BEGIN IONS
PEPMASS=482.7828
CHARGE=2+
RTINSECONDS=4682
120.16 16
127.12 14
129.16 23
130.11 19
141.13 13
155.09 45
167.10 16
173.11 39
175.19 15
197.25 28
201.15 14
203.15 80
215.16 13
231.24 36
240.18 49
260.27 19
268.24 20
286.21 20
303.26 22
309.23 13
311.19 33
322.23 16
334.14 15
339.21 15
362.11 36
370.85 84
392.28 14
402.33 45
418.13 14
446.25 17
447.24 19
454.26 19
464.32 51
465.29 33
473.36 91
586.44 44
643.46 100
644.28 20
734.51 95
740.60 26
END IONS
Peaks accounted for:
y1	175.19
y2	303.26
y3	402.33
y4	473.36
y5	586.44
y6	643.46
y7	740.60
y7++	370.85
b3	322.23
y2-NH3	286.21
a2	197.25
y6 isotope	644.28
Candidate: (pyro)-QLPGLAVQR [very strong]
PTMs: cyclisation to pyroglutamate on the N-terminus | Precursor error: +0.9 ppm | Explained intensity: 39% | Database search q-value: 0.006 | Order not fixed by the main ion series: Q1-L2

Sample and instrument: Enzyme: trypsin. Fragment ions were generated by HCD. Low-resolution MS/MS; allow 0.5 m/z on fragment masses.